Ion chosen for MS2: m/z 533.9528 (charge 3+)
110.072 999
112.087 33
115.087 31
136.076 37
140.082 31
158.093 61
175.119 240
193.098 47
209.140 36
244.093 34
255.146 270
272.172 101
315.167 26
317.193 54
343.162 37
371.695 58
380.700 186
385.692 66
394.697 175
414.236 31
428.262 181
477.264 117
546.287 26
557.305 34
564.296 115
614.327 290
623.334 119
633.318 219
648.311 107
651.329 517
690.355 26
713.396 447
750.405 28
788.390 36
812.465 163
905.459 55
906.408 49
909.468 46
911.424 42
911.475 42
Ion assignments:
y1	175.119
y2	272.172
y4	428.262
y5	557.305
y6	614.327
y7	713.396
y8	812.465
b2	477.264
b3	564.296
b4	651.329
b5	788.390
b5++	394.697
y1-NH3	158.093
y2-NH3	255.146
b3-H2O	546.287
b4-H2O	633.318
b5-H2O++	385.692
a4	623.334
GEG internal	244.093
VGEG internal	343.162
immonium H	110.072
immonium R-NH3	112.087
Best match: (+304.21)-GDSSHVVGEGVPR
Estimated confidence: 99%
Other candidates: none in contention
Mods: a TMTpro tag on the N-terminus
Formula: C61[13C]7H111N19[15N]2O23
Cleavages seen: 10 of 12
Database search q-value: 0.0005
Protein: Biogenesis of lysosome-related organelles complex 1 subunit 4 (Bloc1s4, Q8VED2)
Taxon: Mus musculus

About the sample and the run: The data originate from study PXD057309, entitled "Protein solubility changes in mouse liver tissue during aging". Species: Mus musculus. Sample conditions: run type: fraction series; material: liver; fraction: 15. Peptides were generated by digestion with trypsin. Instrument = Orbitrap Exploris 480; fragmentation = HCD.